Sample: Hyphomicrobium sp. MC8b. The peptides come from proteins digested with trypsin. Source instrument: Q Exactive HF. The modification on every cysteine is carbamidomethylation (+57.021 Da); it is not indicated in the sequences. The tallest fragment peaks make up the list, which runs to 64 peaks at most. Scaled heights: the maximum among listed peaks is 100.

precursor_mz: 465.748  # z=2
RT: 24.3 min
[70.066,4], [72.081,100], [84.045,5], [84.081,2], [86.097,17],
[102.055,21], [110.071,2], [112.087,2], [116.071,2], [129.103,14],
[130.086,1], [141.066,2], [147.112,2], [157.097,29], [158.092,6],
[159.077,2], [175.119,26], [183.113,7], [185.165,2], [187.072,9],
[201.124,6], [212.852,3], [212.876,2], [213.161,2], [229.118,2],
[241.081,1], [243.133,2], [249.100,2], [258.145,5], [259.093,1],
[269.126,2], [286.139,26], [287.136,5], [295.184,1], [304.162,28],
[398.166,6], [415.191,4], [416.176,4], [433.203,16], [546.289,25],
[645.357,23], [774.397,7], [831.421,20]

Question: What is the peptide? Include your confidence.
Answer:
* VADVLEER	99%

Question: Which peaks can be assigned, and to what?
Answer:
| m/z | ion |
|---|---|
| 72.081 | immonium V |
| 304.162 | y2 |
| 286.139 | b3 |
| 175.119 | y1 |
| 546.289 | y4 |
| 645.357 | y5 |
| 102.055 | immonium E |
| 831.421 | y7 |
| 86.097 | immonium L/I |
| 433.203 | y3 |
| 187.072 | int. AD |
| 158.092 | y1-NH3 |
| 84.045 | immonium E-H2O |
| 287.136 | y2-NH3 |
| 258.145 | a3 |
| 416.176 | y3-NH3 |
| 415.191 | y3-H2O |
| 213.161 | int. VL |
| 243.133 | int. LE |
| 112.087 | immonium R-NH3 |
| 185.165 | int. VL-CO |
| 159.077 | int. AD-CO |
| 241.081 | int. EE-H2O |
| 259.093 | int. EE |

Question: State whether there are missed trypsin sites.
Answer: No site was missed.

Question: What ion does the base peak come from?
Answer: The peak at m/z 72.081 comes from immonium V, that is, the immonium ion of valine.

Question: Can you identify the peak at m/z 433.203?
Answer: m/z 433.203 is due to y3, that is, the last 3 residues (EER), charge 1+.

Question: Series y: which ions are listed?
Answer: y1, y2, y3, y4, y5 and y7.